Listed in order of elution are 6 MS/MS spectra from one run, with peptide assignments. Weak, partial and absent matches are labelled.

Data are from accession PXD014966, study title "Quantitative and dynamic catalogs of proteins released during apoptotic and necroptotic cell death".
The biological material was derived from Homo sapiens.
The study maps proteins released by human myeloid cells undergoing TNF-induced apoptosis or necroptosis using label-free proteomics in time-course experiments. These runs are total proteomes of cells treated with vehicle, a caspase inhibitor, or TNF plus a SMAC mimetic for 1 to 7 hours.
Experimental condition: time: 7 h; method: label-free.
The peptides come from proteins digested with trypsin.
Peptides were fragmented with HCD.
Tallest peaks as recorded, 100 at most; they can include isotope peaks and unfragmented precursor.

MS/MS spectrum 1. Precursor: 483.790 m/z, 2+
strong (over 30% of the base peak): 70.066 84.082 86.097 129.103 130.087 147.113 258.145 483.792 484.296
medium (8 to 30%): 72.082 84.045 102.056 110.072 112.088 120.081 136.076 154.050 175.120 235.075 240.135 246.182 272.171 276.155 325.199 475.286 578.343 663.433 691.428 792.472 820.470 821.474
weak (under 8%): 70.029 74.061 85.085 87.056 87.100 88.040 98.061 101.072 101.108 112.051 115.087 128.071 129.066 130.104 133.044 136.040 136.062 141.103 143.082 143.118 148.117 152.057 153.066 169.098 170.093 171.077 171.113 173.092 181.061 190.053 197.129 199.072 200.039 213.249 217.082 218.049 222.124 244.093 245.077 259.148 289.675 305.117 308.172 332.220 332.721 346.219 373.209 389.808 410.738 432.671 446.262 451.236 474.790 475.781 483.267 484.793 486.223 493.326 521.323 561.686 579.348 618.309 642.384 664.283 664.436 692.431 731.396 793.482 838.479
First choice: PARPVGIEK - 98%
Taxon: Homo sapiens
Residues the ladder does not order: P1-A2, P4-V5
What each peak is: y1 147.113, y2 276.155, y4 446.262, y6 642.384, b2 169.098, b3 325.199, b5 521.323, b6 578.343, b6²⁺ 289.675, b7 691.428, b7²⁺ 346.219, b8 820.470, b8²⁺ 410.738, y1-H2O 129.103, y1-NH3 130.087, y2-H2O 258.145, b3-NH3 308.172, a2 141.103, a5 493.326, a7 663.433, a8 792.472, precursor-H2O²⁺ 474.790, precursor²⁺ 483.792, internal GI-CO 143.118, internal GI 171.113, internal PV 197.129, immonium P 70.066, immonium V 72.082, immonium E-H2O 84.045, immonium K-NH3 84.082, immonium L/I 86.097, immonium K 101.108, immonium E 102.056, immonium R-NH3 112.088, immonium K-NH3 iso1 85.085, immonium L/I iso1 87.100, y1 iso1 148.117, y2-H2O iso1 259.148, precursor²⁺ iso1 484.296, b6 iso1 579.348, a7 iso1 664.436, b7 iso1 692.431, a8 iso1 793.482, b8 iso1 821.474

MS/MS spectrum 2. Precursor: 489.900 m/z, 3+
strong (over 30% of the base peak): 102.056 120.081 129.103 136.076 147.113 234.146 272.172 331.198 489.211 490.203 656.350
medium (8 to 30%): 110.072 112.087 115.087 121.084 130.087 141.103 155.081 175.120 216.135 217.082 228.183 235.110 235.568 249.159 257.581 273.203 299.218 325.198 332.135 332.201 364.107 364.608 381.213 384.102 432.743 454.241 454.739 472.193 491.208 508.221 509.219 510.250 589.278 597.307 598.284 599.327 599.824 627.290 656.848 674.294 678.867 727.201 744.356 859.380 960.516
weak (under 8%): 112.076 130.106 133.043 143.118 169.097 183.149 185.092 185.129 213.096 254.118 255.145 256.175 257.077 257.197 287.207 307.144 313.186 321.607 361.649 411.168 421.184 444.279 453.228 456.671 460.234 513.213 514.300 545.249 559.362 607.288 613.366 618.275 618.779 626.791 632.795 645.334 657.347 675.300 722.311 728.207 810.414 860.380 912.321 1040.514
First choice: RVC(cam)EEIAIIPSK with an iron(III) ion in place of three protons (+52.911 Da) (unlocalised) - 90%
Taxon: Homo sapiens
What each peak is: y1 147.113, y2 234.146, y3 331.198, y4 444.279, b2 256.175, b4 545.249, b5 727.201, b5²⁺ 364.107, y1-H2O 129.103, y1-NH3 130.087, y2-H2O 216.135, y3-H2O 313.186, y8-H2O²⁺ 453.228, a2 228.183, immonium E 102.056, immonium R-NH3 112.087, immonium C(cam) 133.043, y1-H2O iso1 130.106, y3 iso1 332.201, b5²⁺ iso1 364.608, b5 iso1 728.207

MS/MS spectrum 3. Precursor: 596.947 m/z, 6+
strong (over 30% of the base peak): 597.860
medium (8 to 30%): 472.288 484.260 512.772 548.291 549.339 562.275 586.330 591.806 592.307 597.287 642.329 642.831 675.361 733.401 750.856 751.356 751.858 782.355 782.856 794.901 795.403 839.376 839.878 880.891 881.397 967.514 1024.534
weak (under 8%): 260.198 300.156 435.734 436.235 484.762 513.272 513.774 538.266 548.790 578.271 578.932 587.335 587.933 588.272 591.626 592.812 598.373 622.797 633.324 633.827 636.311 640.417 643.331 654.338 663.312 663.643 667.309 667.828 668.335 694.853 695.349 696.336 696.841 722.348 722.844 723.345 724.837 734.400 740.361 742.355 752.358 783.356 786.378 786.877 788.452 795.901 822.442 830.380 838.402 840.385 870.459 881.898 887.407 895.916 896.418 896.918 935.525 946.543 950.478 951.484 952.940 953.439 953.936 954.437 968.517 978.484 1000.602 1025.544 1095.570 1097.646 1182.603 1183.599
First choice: (cam)-GLTEGLHGFHVHEFGDNTAGC(cam)TSAGPHFNPLSR - 65%
What each peak is: y4 472.288, y5 586.330, y6 733.401, y7 870.459, y7²⁺ 435.734, y8 967.514, y8²⁺ 484.260, y9 1024.534, y9²⁺ 512.772, y10 1095.570, y10²⁺ 548.291, y11 1182.603, y11²⁺ 591.806, y12²⁺ 642.329, y13²⁺ 722.348, y14²⁺ 750.856, y15²⁺ 786.378, b15²⁺ 838.402, b16²⁺ 895.916, b17²⁺ 952.940, y8-NH3 950.478, y12-H2O²⁺ 633.324, internal EGL 300.156, y7²⁺ iso1 436.235, y8²⁺ iso1 484.762, y9²⁺ iso1 513.272, y9²⁺ iso2 513.774, y10²⁺ iso1 548.790, y5 iso1 587.335, y11²⁺ iso1 592.307, y11²⁺ iso2 592.812, y12-H2O²⁺ iso1 633.827, y12²⁺ iso1 642.831, y12²⁺ iso2 643.331, y13²⁺ iso1 722.844, y13²⁺ iso2 723.345, y6 iso1 734.400, y14²⁺ iso1 751.356, y14²⁺ iso2 751.858, y14²⁺ iso3 752.358, y15²⁺ iso1 786.877, b16²⁺ iso1 896.418, b16²⁺ iso2 896.918, b17²⁺ iso1 953.439, b17²⁺ iso2 953.936, b17²⁺ iso3 954.437, y8 iso1 968.517, y9 iso1 1025.544, y11 iso1 1183.599

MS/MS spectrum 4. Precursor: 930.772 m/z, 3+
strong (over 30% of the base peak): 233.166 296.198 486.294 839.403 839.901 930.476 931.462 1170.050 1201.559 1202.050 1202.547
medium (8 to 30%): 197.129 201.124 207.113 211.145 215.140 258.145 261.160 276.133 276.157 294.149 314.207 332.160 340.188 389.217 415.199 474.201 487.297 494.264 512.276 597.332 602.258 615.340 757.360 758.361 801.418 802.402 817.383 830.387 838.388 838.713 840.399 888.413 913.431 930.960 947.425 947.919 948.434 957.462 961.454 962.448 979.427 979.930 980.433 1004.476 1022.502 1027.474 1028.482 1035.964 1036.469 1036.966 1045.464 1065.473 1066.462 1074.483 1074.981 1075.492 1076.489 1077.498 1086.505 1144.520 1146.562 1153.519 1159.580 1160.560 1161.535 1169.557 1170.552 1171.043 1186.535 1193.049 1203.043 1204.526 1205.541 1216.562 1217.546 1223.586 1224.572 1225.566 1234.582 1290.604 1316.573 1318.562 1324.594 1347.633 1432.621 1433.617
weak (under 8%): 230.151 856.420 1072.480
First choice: LTVIDTPGFGDQINNENC(cam)WEPIEK at M+1 - 60%; alternatively LTVIDTPGFGDQ(deam)INNENC(cam)WEPIEK - 25%
Taxon: Homo sapiens
What each peak is for the leading candidate: y2 276.157, y4 486.294, y5 615.340, y6 801.418, y7 961.454, y8 1075.492, y9 1204.526, y10 1318.562, y11 1432.621, b2 215.140, b3 314.207, y2-H2O 258.145, y5-H2O 597.332, y9-H2O 1186.535, y18-NH3²⁺ 1065.473, b2-H2O 197.129, b3-H2O 296.198, internal EPI 340.188, internal PGFGD 474.201, internal PGFGDQ 602.258, y4 iso1 487.297, y8 iso1 1076.489, y8 iso2 1077.498, y11 iso1 1433.617

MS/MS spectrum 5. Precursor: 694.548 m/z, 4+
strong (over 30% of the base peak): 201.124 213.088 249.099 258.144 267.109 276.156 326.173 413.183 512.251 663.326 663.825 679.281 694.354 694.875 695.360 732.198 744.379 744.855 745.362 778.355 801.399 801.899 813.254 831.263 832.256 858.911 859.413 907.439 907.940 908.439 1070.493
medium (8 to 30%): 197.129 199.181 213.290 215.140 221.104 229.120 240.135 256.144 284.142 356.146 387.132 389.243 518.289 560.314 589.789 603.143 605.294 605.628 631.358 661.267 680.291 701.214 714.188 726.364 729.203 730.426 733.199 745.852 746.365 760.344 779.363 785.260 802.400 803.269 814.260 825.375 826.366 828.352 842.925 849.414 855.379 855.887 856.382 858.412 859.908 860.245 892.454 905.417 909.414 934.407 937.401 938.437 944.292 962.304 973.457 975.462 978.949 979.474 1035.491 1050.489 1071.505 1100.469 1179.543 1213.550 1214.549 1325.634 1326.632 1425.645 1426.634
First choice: EHPWEVMPDLYFYRDPEEIEK, carrying an iron(III) ion in place of three protons (+52.911 Da) at an undetermined site - 90%
What each peak is: y2 276.156, y3 389.243, y4 518.289, y6 744.379, y7 859.413, y9²⁺ 589.789, y10 1325.634, y10²⁺ 663.326, y11²⁺ 744.855, y12²⁺ 801.399, y13²⁺ 858.911, y14²⁺ 907.439, y14³⁺ 605.294, b2 267.109, b5 732.198, b6 831.263, b7 962.304, y2-H2O 258.144, y6-H2O 726.364, b2-H2O 249.099, b5-H2O 714.188, b6-H2O 813.254, b7-H2O 944.292, a6 803.269, internal DL-CO 201.124, internal PD 213.088, internal DL 229.120, internal PW-CO 256.144, internal PW 284.142, internal PDL 326.173, internal PEE 356.146, y14³⁺ iso1 605.628, y10²⁺ iso1 663.825, b5 iso1 733.199, y11²⁺ iso1 745.362, y12²⁺ iso1 801.899, y12²⁺ iso2 802.400, b6-H2O iso1 814.260, y14²⁺ iso1 907.940, y14²⁺ iso2 908.439, y10 iso1 1326.632

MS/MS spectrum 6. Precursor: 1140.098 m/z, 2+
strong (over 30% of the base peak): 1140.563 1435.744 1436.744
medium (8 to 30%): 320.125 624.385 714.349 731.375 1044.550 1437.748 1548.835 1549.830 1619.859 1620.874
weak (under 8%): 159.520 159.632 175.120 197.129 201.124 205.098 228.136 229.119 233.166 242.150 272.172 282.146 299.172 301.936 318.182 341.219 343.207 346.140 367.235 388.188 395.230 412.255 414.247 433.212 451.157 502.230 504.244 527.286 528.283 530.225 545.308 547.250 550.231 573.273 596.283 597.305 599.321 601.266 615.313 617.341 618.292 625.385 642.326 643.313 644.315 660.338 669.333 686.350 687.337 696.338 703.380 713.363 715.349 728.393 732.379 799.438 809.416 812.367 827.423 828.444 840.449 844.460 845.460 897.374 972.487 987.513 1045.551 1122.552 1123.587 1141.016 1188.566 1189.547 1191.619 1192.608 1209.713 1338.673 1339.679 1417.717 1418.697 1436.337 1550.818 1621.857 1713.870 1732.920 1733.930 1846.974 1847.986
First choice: N(deam)GFLNLALPFFGFSEPLAAPR - 85%
Taxon: Homo sapiens
Residues the ladder does not order: N1-F3, S14-E15, P16-L17
What each peak is: y1 175.120, y2 272.172, y3 343.207, y4 414.247, y6 624.385, y8 840.449, y9 987.513, y10 1044.550, y11 1191.619, y12 1338.673, y13 1435.744, y14 1548.835, y15 1619.859, y16 1732.920, y17 1846.974, b3 320.125, b4 433.212, b5 547.250, b6 660.338, b7 731.375, b8 844.460, y13-H2O 1417.717, y13-NH3 1418.697, b5-NH3 530.225, b6-H2O 642.326, b6-NH3 643.313, b7-H2O 713.363, b7-NH3 714.349, b8-NH3 827.423, a7 703.380, internal GF 205.098, internal LN 228.136, internal NLA 299.172, internal GFL 318.182, internal LNL 341.219, internal LNLA 412.255, y6 iso1 625.385, b6-NH3 iso1 644.315, b7-NH3 iso1 715.349, b7 iso1 732.379, b8 iso1 845.460, y10 iso1 1045.551, y12 iso1 1339.679, y13 iso1 1436.744, y13 iso2 1437.748, y14 iso1 1549.830, y15 iso1 1620.874, y16 iso1 1733.930, y17 iso1 1847.986